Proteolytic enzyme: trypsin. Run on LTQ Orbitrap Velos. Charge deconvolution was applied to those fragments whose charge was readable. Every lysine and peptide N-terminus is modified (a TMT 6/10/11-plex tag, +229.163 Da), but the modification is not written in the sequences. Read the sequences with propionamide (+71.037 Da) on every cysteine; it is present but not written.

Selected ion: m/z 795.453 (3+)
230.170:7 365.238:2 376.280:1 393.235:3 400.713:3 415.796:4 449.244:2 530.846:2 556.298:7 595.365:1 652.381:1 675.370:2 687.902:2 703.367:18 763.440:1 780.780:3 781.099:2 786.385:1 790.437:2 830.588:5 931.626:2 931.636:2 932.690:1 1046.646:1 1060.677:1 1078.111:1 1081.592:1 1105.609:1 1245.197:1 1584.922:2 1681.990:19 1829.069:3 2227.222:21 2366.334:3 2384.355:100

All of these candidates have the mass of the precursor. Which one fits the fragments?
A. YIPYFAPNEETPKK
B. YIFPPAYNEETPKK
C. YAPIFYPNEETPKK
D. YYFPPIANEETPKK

Select D (YYFPPIANEETPKK).

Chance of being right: 99%
Explained peaks: {"y1": 376.280, "y3": 830.588, "y3^2+": 415.796, "y4": 931.636, "y5": 1060.677, "y5^2+": 530.846, "y6^2+": 595.365, "y7^2+": 652.381, "y8^2+": 687.902, "y10": 1584.922, "y11": 1681.990, "y12": 1829.069, "b1": 393.235, "b2": 556.298, "b3": 703.367, "b7": 1081.592, "a1": 365.238, "a3": 675.370, "prec": 2384.355, "intact tag": 230.170}